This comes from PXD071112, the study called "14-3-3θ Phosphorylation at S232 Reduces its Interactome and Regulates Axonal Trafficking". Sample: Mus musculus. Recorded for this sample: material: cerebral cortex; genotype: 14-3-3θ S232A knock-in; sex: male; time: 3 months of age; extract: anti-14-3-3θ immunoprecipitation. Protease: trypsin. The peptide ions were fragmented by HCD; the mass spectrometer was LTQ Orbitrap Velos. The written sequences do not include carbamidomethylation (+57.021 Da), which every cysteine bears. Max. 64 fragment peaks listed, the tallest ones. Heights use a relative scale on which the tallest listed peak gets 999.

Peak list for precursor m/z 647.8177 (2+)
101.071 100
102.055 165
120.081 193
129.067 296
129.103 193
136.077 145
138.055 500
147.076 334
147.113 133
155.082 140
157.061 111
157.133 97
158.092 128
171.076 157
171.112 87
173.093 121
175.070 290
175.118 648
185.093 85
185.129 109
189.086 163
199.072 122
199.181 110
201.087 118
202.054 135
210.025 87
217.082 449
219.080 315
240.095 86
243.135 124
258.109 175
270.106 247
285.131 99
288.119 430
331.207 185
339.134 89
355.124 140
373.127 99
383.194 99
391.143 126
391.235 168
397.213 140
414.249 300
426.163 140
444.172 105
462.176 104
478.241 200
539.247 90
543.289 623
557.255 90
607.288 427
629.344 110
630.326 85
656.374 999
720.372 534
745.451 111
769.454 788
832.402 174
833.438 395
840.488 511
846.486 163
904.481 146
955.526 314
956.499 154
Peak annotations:
175.118: y1
331.207: y3
478.241: y4
607.288: y5
720.372: y6
833.438: y7
904.481: y8
175.070: b2
391.143: b4
462.176: b5
158.092: y1-NH3
543.289: y5-CH4SO
769.454: y7-CH4SO
840.488: y8-CH4SO
157.061: b2-H2O
258.109: b3-H2O
373.127: b4-H2O
444.172: b5-H2O
557.255: b6-H2O
147.076: a2
270.106: internal TDA-H2O
288.119: internal TDA
102.055: E immonium
Candidate sequences:
1) SSTDALIEM(+15.99)GVR - very high
Modified residues: oxidation on M9
Formula: C52H91N15O21S
Monoisotopic mass: 1293.6235 Da
Mass error: -2.0 ppm
Backbone bonds with an ion: 8 of 11
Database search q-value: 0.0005
Species: Mus musculus
Residues the ladder does not order: T3-D4, G10-V11